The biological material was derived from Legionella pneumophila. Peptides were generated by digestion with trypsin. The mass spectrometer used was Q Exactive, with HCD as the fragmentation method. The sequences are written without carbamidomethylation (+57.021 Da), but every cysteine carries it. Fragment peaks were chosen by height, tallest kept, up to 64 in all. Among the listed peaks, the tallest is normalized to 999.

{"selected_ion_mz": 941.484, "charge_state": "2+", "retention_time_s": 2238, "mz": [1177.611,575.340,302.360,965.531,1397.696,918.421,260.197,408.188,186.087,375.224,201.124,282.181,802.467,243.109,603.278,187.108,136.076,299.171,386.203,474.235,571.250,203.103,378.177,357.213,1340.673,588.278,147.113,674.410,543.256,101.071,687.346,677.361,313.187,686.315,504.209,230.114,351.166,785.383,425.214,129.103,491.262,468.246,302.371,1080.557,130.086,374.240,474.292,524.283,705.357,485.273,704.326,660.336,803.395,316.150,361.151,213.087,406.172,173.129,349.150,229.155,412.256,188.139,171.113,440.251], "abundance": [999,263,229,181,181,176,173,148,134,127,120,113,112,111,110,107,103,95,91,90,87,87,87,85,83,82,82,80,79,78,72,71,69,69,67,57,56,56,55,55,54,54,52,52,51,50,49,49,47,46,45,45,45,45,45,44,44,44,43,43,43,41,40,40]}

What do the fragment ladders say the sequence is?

The precursor at m/z 941.484, charge 2+, has a neutral mass of 1880.953 Da.

The y ladder begins at 19.018 (water plus a proton) and is read from the C-terminus:
y1 147.113: +128.095 = K
y2 260.197: +113.084 = L/I
y3 375.224: +115.027 = D
y4 474.292: +99.068 = V
y5 575.340: +101.048 = T
y6 674.410: +99.070 = V
y ion 802.467: +128.057 = a gap that may be Q, or A + G (this step gives no order)
y ion 965.531: +163.064 = Y
y ion 1080.557: +115.026 = D
y ion 1177.611: +97.054 = P
y ion 1340.673: +163.062 = Y
y ion 1397.696: +57.023 = G
From the end of the y ladder to the whole peptide (MH+): 484.26 = a stretch of undetermined residues

b ions, from the N-terminus, starting at a proton (1.007):
b2 187.108: +186.101 = a gap that may be S + V (this step gives no order)
b4 357.213: +170.105 = a gap that may be A + V, or G + L/I (this step gives no order)
b5 485.273: +128.060 = Q
b7 705.357: +220.084 = a gap that may be G + Y (this step gives no order)

Together the steps give <gap 186.101><gap 170.105>QGYPDY<gap 128.057>VTVDLK, with each open stretch written as its mass. Read L as L or I.

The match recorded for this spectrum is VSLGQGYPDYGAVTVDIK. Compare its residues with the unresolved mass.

VS accounts for the 186.101 gap (calc. 186.100).
LG accounts for the 170.105 gap (calc. 170.106).
GA accounts for the 128.057 gap (calc. 128.059).
Whole peptide: calculated 1880.952 Da, measured 1880.953.

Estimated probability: 99%
Peaks accounted for:
1177.611	y11
575.340	y5
965.531	y9
1397.696	y13
260.197	y2
186.087	GQ internal
375.224	y3
201.124	SL internal
282.181	b3-18
802.467	y8
243.109	GQG internal
603.278	PDYGAV internal
187.108	b2
136.076	imm. Y
299.171	LGQ internal
386.203	SLGQ internal
357.213	b4
1340.673	y12
147.113	y1
674.410	y6
101.071	imm. Q
687.346	b7-18
677.361	a7
504.209	PDYGA internal
785.383	b8-17
129.103	y1-18
468.246	b5-17
1080.557	y10
130.086	y1-17
474.292	y4
524.283	b6-18
705.357	b7
485.273	b5
316.150	TVD internal
213.087	PD internal
406.172	GQGY internal
173.129	SL-28 internal
349.150	QGY internal
171.113	LG internal